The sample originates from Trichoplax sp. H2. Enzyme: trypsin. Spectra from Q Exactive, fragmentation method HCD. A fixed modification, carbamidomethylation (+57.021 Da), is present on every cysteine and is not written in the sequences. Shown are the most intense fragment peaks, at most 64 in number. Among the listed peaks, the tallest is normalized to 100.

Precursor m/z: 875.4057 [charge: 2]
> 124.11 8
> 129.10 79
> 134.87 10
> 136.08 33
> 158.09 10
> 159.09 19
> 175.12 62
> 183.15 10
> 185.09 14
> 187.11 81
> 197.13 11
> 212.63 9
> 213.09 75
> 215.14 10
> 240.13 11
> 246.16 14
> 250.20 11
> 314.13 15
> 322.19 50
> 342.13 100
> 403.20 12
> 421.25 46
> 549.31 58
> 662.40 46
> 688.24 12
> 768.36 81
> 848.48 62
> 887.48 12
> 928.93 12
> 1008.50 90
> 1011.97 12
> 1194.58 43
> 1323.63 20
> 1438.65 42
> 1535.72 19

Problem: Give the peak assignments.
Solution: 158.09 is y1-NH3; 159.09 is imm(W); 175.12 is y1; 185.09 is int. PD-CO; 187.11 is a2; 197.13 is int. VP; 213.09 is int. PD; 322.19 is y2; 342.13 is int. PDE; 421.25 is y3; 549.31 is y4; 662.40 is y5; 688.24 is int. PDEWC; 768.36 is y11++; 848.48 is y6; 1008.50 is y7; 1194.58 is y8; 1323.63 is y9; 1438.65 is y10; 1535.72 is y11

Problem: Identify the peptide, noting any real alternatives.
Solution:
* DVPDEWCWLQVFR, probability 99%

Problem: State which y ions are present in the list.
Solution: y1, y2, y3, y4, y5, y6, y7, y8, y9, y10 and y11.

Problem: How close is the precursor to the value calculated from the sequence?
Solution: m/z (calc) = 875.4063; error = -0.7 ppm.

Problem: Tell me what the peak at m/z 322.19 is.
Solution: Peak m/z 322.19 -> y2: the last 2 residues (FR), charge 1+.

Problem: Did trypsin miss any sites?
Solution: Zero.